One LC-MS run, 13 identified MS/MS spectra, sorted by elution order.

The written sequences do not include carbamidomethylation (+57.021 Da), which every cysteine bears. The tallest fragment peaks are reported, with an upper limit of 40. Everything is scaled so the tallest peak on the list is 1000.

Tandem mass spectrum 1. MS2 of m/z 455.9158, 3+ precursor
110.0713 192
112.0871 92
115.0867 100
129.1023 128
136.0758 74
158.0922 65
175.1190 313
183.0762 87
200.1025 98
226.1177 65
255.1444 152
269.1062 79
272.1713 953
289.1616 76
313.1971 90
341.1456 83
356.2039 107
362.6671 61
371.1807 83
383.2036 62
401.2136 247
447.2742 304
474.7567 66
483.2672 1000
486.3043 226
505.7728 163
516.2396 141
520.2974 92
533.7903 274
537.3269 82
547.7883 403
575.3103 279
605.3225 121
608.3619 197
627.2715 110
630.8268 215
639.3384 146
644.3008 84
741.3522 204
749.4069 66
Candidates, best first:
#1 AQRLRPQDEPR, probability 99%
Modifications: none
Monoisotopic mass: 1364.7273 Da
Precursor error: -1.3 ppm
Matched intensity: 72%
Fragment assignments: 175.1190 [y(1) +R], 272.1713 [y(2) +P], 401.2136 [y(3) +E], 516.2396 [y(4) +D], 644.3008 [y(5) +Q], 741.3522 [y(6) +P], 371.1807 [y(6) 2+], 505.7728 [y(8) 2+ +LR], 200.1025 [b(2) +AQ], 356.2039 [b(3) +R], 313.1971 [b(5) 2+ +LR], 483.2672 [b(8) 2+ +PQD], 547.7883 [b(9) 2+ +E], 158.0922 [y(1)-NH3], 255.1444 [y(2)-NH3], 383.2036 [y(3)-H2O], 627.2715 [y(5)-NH3], 362.6671 [y(6)-NH3 2+], 575.3103 [y(9)-NH3 2+], 639.3384 [y(10)-NH3 2+], 183.0762 [b(2)-NH3], 608.3619 [b(5)-NH3], 474.7567 [b(8)-NH3 2+], 226.1177 [internal-PQ], 341.1456 [internal-PQD], 112.0871 [immonium R-NH3]

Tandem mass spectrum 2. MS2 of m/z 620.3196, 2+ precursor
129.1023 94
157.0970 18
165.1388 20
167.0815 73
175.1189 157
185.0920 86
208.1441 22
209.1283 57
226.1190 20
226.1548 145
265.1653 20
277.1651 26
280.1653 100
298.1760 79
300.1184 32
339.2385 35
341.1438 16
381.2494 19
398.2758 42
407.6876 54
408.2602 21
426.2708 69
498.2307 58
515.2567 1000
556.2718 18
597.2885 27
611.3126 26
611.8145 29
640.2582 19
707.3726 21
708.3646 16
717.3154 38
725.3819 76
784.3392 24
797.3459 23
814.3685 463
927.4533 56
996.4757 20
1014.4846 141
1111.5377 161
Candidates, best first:
#1 KPSLPSDPQDR, probability 99%
Modifications: none
Monoisotopic mass: 1238.6255 Da
Precursor error: -0.7 ppm
Matched intensity: 93%
Fragment assignments: 175.1189 [y(1) +R], 515.2567 [y(4) +PQD], 717.3154 [y(6) +SD], 814.3685 [y(7) +P], 407.6876 [y(7) 2+], 927.4533 [y(8) +L], 1014.4846 [y(9) +S], 1111.5377 [y(10) +P], 556.2718 [y(10) 2+], 226.1548 [b(2) +KP], 426.2708 [b(4) +SL], 725.3819 [b(7) +PSD], 498.2307 [y(4)-NH3], 797.3459 [y(7)-NH3], 996.4757 [y(9)-H2O], 208.1441 [b(2)-H2O], 209.1283 [b(2)-NH3], 408.2602 [b(4)-H2O], 707.3726 [b(7)-H2O], 398.2758 [a(4)], 611.3126 [precursor-H2O 2+], 157.0970 [internal-PS-CO], 167.0815 [internal-PS-H2O], 185.0920 [internal-PS], 226.1190 [internal-PQ], 280.1653 [internal-PSL-H2O], 298.1760 [internal-PSL], 300.1184 [internal-PSD], 341.1438 [internal-DPQ], 597.2885 [internal-PSLPSD], 640.2582 [internal-PSDPQD], 611.8145 [precursor-H2O 2+ isotope]

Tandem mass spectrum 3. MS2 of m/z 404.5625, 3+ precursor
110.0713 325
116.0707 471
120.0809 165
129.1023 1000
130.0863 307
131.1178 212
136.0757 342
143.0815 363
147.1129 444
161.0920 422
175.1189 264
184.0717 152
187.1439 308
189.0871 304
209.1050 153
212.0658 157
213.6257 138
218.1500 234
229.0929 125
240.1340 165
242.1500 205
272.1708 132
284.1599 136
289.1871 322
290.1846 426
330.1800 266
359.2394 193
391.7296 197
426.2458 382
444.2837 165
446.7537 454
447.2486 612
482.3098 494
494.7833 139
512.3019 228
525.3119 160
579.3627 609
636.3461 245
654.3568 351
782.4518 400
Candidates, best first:
#1 STLQKEVHAAK, probability 99%
Modifications: none
Monoisotopic mass: 1210.6670 Da
Precursor error: -1.1 ppm
Matched intensity: 61%
Fragment assignments: 147.1129 [y(1) +K], 218.1500 [y(2) +A], 289.1871 [y(3) +A], 426.2458 [y(4) +H], 213.6257 [y(4) 2+], 525.3119 [y(5) +V], 654.3568 [y(6) +E], 782.4518 [y(7) +K], 391.7296 [y(7) 2+], 512.3019 [y(9) 2+ +LQ], 189.0871 [b(2) +ST], 129.1023 [y(1)-H2O], 130.0863 [y(1)-NH3], 636.3461 [y(6)-H2O], 446.7537 [y(8)-H2O 2+], 447.2486 [y(8)-NH3 2+], 284.1599 [b(3)-H2O], 161.0920 [a(2)], 143.0815 [internal-AA], 209.1050 [internal-HA], 242.1500 [internal-LQ], 110.0713 [immonium H]

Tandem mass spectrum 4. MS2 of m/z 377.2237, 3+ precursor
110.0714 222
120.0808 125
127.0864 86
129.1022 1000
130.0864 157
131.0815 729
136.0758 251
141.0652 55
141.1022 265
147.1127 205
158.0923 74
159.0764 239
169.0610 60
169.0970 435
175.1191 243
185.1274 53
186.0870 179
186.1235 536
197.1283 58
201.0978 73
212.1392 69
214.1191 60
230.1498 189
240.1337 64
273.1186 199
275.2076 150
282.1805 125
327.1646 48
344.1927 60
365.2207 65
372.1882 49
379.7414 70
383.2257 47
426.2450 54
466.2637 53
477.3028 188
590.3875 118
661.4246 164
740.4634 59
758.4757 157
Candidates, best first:
#1 SANVPALTTKK, probability 99%
Modifications: none
Monoisotopic mass: 1128.6503 Da
Precursor error: -0.9 ppm
Matched intensity: 56%
Fragment assignments: 147.1127 [y(1) +K], 275.2076 [y(2) +K], 477.3028 [y(4) +TT], 590.3875 [y(5) +L], 661.4246 [y(6) +A], 758.4757 [y(7) +P], 379.7414 [y(7) 2+], 159.0764 [b(2) +SA], 273.1186 [b(3) +N], 372.1882 [b(4) +V], 129.1022 [y(1)-H2O], 130.0864 [y(1)-NH3], 230.1498 [y(4)-H2O 2+], 740.4634 [y(7)-H2O], 141.0652 [b(2)-H2O], 131.0815 [a(2)], 344.1927 [a(4)], 282.1805 [internal-PAL], 383.2257 [internal-PALT]

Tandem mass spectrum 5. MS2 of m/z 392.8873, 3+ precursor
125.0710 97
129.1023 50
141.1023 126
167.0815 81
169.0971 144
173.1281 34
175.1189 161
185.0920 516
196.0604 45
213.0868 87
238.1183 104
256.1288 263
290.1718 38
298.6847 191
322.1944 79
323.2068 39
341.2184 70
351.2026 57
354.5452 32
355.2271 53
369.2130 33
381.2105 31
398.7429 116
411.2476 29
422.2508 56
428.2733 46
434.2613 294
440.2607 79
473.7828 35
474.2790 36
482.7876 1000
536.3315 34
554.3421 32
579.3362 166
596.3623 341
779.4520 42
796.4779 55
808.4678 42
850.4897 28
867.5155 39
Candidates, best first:
#1 DPPASLPAPRR, probability 99%
Modifications: none
Monoisotopic mass: 1175.6411 Da
Precursor error: -0.9 ppm
Matched intensity: 86%
Fragment assignments: 175.1189 [y(1) +R], 428.2733 [y(3) +PR], 596.3623 [y(5) +PA], 298.6847 [y(5) 2+], 355.2271 [y(6) 2+ +L], 796.4779 [y(7) +S], 398.7429 [y(7) 2+], 867.5155 [y(8) +A], 434.2613 [y(8) 2+], 482.7876 [y(9) 2+ +P], 322.1944 [y(9) 3+], 354.5452 [y(10) 3+ +P], 213.0868 [b(2) +DP], 411.2476 [y(3)-NH3], 579.3362 [y(5)-NH3], 290.1718 [y(5)-NH3 2+], 779.4520 [y(7)-NH3], 850.4897 [y(8)-NH3], 473.7828 [y(9)-H2O 2+], 474.2790 [y(9)-NH3 2+], 185.0920 [a(2)], 141.1023 [internal-PA-CO], 169.0971 [internal-PA], 238.1183 [internal-PAS-H2O], 256.1288 [internal-PAS], 369.2130 [internal-PASL], 422.2508 [internal-PAPR]

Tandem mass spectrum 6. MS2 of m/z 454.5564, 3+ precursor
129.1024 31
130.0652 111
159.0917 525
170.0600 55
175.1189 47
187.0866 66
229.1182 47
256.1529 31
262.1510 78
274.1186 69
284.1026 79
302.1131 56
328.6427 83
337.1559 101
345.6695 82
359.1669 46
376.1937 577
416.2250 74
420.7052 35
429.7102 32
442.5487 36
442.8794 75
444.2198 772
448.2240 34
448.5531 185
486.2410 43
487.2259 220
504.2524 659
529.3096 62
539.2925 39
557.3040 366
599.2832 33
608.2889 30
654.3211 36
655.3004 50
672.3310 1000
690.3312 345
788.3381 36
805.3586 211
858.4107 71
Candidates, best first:
#1 RASEIDWQNSR, probability 99%
Modifications: none
Monoisotopic mass: 1360.6484 Da
Precursor error: -0.7 ppm
Matched intensity: 90%
Fragment assignments: 175.1189 [y(1) +R], 262.1510 [y(2) +S], 376.1937 [y(3) +N], 504.2524 [y(4) +Q], 690.3312 [y(5) +W], 345.6695 [y(5) 2+], 805.3586 [y(6) +D], 444.2198 [b(4)], 557.3040 [b(5) +I], 672.3310 [b(6) +D], 858.4107 [b(7) +W], 429.7102 [b(7) 2+], 359.1669 [y(3)-NH3], 486.2410 [y(4)-H2O], 487.2259 [y(4)-NH3], 337.1559 [y(5)-NH3 2+], 788.3381 [y(6)-NH3], 539.2925 [b(5)-H2O], 654.3211 [b(6)-H2O], 655.3004 [b(6)-NH3], 420.7052 [b(7)-H2O 2+], 416.2250 [a(4)], 529.3096 [a(5)], 448.5531 [precursor-H2O 3+], 229.1182 [internal-ID], 274.1186 [internal-DW-CO], 302.1131 [internal-DW], 159.0917 [immonium W]

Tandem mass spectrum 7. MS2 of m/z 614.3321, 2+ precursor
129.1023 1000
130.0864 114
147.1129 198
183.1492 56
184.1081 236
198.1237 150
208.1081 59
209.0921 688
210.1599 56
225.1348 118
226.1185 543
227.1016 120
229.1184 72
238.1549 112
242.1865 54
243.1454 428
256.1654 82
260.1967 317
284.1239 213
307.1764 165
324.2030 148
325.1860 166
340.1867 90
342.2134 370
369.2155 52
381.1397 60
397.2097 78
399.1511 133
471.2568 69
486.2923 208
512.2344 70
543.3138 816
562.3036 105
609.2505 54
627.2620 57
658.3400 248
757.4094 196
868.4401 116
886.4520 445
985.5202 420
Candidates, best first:
#1 NKVEVDGPELK, probability 99%
Modifications: none
Monoisotopic mass: 1226.6507 Da
Precursor error: -0.8 ppm
Matched intensity: 85%
Fragment assignments: 147.1129 [y(1) +K], 260.1967 [y(2) +L], 486.2923 [y(4) +PE], 543.3138 [y(5) +G], 658.3400 [y(6) +D], 757.4094 [y(7) +V], 886.4520 [y(8) +E], 985.5202 [y(9) +V], 243.1454 [b(2) +NK], 342.2134 [b(3) +V], 471.2568 [b(4) +E], 129.1023 [y(1)-H2O], 130.0864 [y(1)-NH3], 242.1865 [y(2)-H2O], 868.4401 [y(8)-H2O], 225.1348 [b(2)-H2O], 226.1185 [b(2)-NH3], 324.2030 [b(3)-H2O], 325.1860 [b(3)-NH3], 209.0921 [internal-PE-H2O], 227.1016 [internal-PE], 229.1184 [internal-VE], 284.1239 [internal-GPE], 340.1867 [internal-PEL], 397.2097 [internal-GPEL], 399.1511 [internal-DGPE]

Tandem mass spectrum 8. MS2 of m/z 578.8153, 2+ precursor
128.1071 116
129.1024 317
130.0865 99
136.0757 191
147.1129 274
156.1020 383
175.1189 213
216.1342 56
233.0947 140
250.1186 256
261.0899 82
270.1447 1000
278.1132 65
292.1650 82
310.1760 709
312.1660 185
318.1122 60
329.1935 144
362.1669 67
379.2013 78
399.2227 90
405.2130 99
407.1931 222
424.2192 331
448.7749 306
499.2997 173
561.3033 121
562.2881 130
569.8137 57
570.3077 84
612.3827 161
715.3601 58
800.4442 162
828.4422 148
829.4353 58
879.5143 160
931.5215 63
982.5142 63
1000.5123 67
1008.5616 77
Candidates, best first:
#1 MEGARLGLPGR, probability 99%
Modifications: none
Monoisotopic mass: 1155.6183 Da
Precursor error: -1.9 ppm
Matched intensity: 32%
Fragment assignments: 175.1189 [y(1) +R], 329.1935 [y(3) +PG], 499.2997 [y(5) +GL], 612.3827 [y(6) +L], 448.7749 [y(9) 2+ +GAR], 261.0899 [b(2) +ME], 318.1122 [b(3) +G], 715.3601 [b(7)], 828.4422 [b(8) +L], 982.5142 [b(10) +PG], 312.1660 [y(3)-NH3], 879.5143 [y(9)-NH3], 1008.5616 [y(10)-NH3], 233.0947 [a(2)], 800.4442 [a(8)], 569.8137 [precursor-H2O 2+], 570.3077 [precursor-NH3 2+]

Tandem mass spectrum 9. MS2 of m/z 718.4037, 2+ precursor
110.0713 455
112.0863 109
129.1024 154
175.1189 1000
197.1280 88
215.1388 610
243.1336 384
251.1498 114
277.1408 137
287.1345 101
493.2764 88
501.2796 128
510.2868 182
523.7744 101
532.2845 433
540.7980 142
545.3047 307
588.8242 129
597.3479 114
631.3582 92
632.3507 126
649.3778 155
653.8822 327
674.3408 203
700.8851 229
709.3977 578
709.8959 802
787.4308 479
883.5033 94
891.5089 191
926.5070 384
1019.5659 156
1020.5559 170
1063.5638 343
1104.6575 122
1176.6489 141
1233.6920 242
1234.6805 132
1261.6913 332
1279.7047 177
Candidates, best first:
#1 EILHRIEQLER, probability 99%
Modifications: none
Monoisotopic mass: 1434.7943 Da
Precursor error: -1.0 ppm
Matched intensity: 84%
Fragment assignments: 175.1189 [y(1) +R], 545.3047 [y(4) +QLE], 674.3408 [y(5) +E], 787.4308 [y(6) +I], 540.7980 [y(8) 2+ +HR], 653.8822 [y(10) 2+ +IL], 243.1336 [b(2) +EI], 493.2764 [b(4) +LH], 649.3778 [b(5) +R], 891.5089 [b(7) +IE], 1019.5659 [b(8) +Q], 510.2868 [b(8) 2+], 1261.6913 [b(10) +LE], 287.1345 [y(2)-NH3], 926.5070 [y(7)-NH3], 1063.5638 [y(8)-NH3], 532.2845 [y(8)-NH3 2+], 1176.6489 [y(9)-NH3], 588.8242 [y(9)-NH3 2+], 632.3507 [b(5)-NH3], 501.2796 [b(8)-H2O 2+], 215.1388 [a(2)], 1233.6920 [a(10)], 709.3977 [precursor-H2O 2+], 709.8959 [precursor-NH3 2+], 251.1498 [internal-LH], 110.0713 [immonium H], 112.0863 [immonium R-NH3]

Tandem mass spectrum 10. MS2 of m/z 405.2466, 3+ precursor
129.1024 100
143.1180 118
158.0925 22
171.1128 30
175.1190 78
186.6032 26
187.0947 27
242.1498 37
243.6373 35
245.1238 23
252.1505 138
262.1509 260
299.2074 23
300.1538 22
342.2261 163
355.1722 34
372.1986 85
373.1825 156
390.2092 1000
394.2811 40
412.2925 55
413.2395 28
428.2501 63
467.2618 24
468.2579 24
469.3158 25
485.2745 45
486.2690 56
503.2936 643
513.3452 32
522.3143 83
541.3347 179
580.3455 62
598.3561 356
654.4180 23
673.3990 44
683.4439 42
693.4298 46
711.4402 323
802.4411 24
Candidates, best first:
#1 GLKIEGLLQSR, probability 99%
Modifications: none
Monoisotopic mass: 1212.7190 Da
Precursor error: -0.9 ppm
Matched intensity: 90%
Fragment assignments: 175.1190 [y(1) +R], 262.1509 [y(2) +S], 390.2092 [y(3) +Q], 503.2936 [y(4) +L], 252.1505 [y(4) 2+], 673.3990 [y(6) +GL], 802.4411 [y(7) +E], 522.3143 [y(9) 2+ +KI], 171.1128 [b(2) +GL], 299.2074 [b(3) +K], 412.2925 [b(4) +I], 541.3347 [b(5) +E], 598.3561 [b(6) +G], 711.4402 [b(7) +L], 158.0925 [y(1)-NH3], 245.1238 [y(2)-NH3], 372.1986 [y(3)-H2O], 373.1825 [y(3)-NH3], 186.6032 [y(3)-H2O 2+], 187.0947 [y(3)-NH3 2+], 486.2690 [y(4)-NH3], 243.6373 [y(4)-NH3 2+], 394.2811 [b(4)-H2O], 580.3455 [b(6)-H2O], 693.4298 [b(7)-H2O], 143.1180 [a(2)], 683.4439 [a(7)], 242.1498 [internal-LQ], 300.1538 [internal-IEG], 413.2395 [internal-IEGL], 428.2501 [internal-KIEG]

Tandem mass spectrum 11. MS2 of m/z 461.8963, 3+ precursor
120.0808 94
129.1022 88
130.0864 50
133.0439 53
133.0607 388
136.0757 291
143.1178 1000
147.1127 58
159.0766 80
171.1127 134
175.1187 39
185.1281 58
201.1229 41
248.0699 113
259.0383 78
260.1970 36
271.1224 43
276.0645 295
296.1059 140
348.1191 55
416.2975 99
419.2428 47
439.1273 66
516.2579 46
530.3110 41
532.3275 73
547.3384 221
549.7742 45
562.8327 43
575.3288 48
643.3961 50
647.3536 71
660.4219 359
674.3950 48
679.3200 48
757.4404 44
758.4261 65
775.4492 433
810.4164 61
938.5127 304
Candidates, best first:
#1 GLDCYDLMRLK, probability 99%
Modifications: only the fixed ones
Monoisotopic mass: 1382.6686 Da
Precursor error: -1.1 ppm
Matched intensity: 73%
Fragment assignments: 147.1127 [y(1) +K], 260.1970 [y(2) +L], 416.2975 [y(3) +R], 547.3384 [y(4) +M], 660.4219 [y(5) +L], 775.4492 [y(6) +D], 938.5127 [y(7) +Y], 549.7742 [y(8) 2+ +C], 171.1127 [b(2) +GL], 129.1022 [y(1)-H2O], 130.0864 [y(1)-NH3], 530.3110 [y(4)-NH3], 643.3961 [y(5)-NH3], 757.4404 [y(6)-H2O], 758.4261 [y(6)-NH3], 143.1178 [a(2)], 248.0699 [internal-DC-CO], 276.0645 [internal-DC], 439.1273 [internal-DCY], 516.2579 [internal-DLMR], 133.0439 [immonium C(cam)], 136.0757 [immonium Y]

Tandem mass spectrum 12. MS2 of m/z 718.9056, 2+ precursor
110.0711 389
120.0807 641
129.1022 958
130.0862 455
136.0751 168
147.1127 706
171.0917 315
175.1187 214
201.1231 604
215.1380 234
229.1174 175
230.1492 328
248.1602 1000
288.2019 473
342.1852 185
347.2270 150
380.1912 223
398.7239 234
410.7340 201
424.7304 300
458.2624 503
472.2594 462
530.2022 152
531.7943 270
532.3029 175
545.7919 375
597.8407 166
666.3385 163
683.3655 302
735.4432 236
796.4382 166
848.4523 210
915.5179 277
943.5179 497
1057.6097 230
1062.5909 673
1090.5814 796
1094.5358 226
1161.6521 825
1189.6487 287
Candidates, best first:
#1 LEHFRLFFVTK, probability 99%
Modifications: none
Monoisotopic mass: 1435.7976 Da
Precursor error: -0.7 ppm
Matched intensity: 76%
Fragment assignments: 147.1127 [y(1) +K], 248.1602 [y(2) +T], 347.2270 [y(3) +V], 1057.6097 [y(8)], 597.8407 [y(9) 2+ +H], 380.1912 [b(3) +LEH], 683.3655 [b(5) +FR], 342.1852 [b(5) 2+], 796.4382 [b(6) +L], 398.7239 [b(6) 2+], 943.5179 [b(7) +F], 472.2594 [b(7) 2+], 1090.5814 [b(8) +F], 545.7919 [b(8) 2+], 1189.6487 [b(9) +V], 129.1022 [y(1)-H2O], 130.0862 [y(1)-NH3], 230.1492 [y(2)-H2O], 666.3385 [b(5)-NH3], 215.1380 [a(2)], 915.5179 [a(7)], 1062.5909 [a(8)], 1161.6521 [a(9)], 201.1231 [internal-VT], 110.0711 [immonium H], 120.0807 [immonium F]

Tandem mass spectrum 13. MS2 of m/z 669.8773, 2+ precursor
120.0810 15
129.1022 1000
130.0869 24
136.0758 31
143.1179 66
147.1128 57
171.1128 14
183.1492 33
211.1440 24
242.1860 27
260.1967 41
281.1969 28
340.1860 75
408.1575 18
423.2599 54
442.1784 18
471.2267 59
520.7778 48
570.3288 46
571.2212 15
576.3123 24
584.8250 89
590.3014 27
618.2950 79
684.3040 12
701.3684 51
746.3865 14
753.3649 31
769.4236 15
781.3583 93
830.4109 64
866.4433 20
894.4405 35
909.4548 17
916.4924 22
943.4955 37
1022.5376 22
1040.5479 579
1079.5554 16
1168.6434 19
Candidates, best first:
#1 GLKPIEMFYLK, probability 99%
Modifications: none
Monoisotopic mass: 1337.7417 Da
Precursor error: -1.3 ppm
Matched intensity: 95%
Fragment assignments: 147.1128 [y(1) +K], 260.1967 [y(2) +L], 423.2599 [y(3) +Y], 570.3288 [y(4) +F], 701.3684 [y(5) +M], 830.4109 [y(6) +E], 943.4955 [y(7) +I], 1040.5479 [y(8) +P], 520.7778 [y(8) 2+], 1168.6434 [y(9) +K], 584.8250 [y(9) 2+], 171.1128 [b(2) +GL], 769.4236 [b(7)], 916.4924 [b(8) +F], 1079.5554 [b(9) +Y], 129.1022 [y(1)-H2O], 130.0869 [y(1)-NH3], 242.1860 [y(2)-H2O], 1022.5376 [y(8)-H2O], 576.3123 [y(9)-NH3 2+], 281.1969 [b(3)-H2O], 143.1179 [a(2)], 183.1492 [internal-PI-CO], 211.1440 [internal-PI], 340.1860 [internal-PIE], 408.1575 [internal-EMF], 442.1784 [internal-MFY], 471.2267 [internal-PIEM], 571.2212 [internal-EMFY], 618.2950 [internal-PIEMF], 781.3583 [internal-PIEMFY], 120.0810 [immonium F], 136.0758 [immonium Y]

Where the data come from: Fragmentation mode: HCD. Sample: chemically synthesised peptides.